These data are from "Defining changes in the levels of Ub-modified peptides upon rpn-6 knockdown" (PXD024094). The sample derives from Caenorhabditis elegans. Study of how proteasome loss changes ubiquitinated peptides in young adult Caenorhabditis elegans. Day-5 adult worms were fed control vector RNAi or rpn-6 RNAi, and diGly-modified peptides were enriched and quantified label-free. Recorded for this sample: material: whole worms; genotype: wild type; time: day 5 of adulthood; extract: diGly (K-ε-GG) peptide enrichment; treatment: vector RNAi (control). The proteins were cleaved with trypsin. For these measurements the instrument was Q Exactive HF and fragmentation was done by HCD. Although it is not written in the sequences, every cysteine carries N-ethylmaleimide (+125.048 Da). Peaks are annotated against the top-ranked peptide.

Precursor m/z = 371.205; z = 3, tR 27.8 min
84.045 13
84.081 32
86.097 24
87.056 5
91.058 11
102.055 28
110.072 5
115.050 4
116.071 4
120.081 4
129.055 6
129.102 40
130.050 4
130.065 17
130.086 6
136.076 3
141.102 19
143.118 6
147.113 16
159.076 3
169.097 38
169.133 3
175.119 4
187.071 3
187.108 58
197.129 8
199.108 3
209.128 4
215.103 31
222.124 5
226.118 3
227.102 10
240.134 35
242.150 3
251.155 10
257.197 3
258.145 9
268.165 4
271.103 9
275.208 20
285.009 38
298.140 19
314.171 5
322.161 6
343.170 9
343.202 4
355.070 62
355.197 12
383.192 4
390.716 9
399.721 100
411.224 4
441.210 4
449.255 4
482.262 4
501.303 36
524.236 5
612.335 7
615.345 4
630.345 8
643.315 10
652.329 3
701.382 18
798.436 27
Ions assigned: 147.113 (y1 +K); 275.208 (y2 +K); 501.303 (y4 +PE); 251.155 (y4++); 630.345 (y5 +E); 701.382 (y6 +A); 798.436 (y7 +P); 399.721 (y7++); 449.255 (y8++ +V); 215.103 (b2 +VD); 314.171 (b3 +V); 411.224 (b4 +P); 482.262 (b5 +A); 129.102 (y1-H2O); 130.086 (y1-NH3); 257.197 (y2-H2O); 242.150 (y4-H2O++); 612.335 (y5-H2O); 390.716 (y7-H2O++); 187.108 (a2); 268.165 (internal VPA); 298.140 (internal PAE); 355.197 (internal PEK); 383.192 (internal DVPA); 524.236 (internal PAEPE); 652.329 (internal PAEPEK); 84.045 (E-H2O immonium); 84.081 (K-NH3 immonium); 102.055 (E immonium)
Interpretation: VDVPAEPEKK (99%)
Explained intensity: 58%
Backbone bonds with an ion: 7 of 9
Source protein: Moesin/ezrin/radixin homolog 1 (frm-1, G5EEG8)
Organism: Caenorhabditis elegans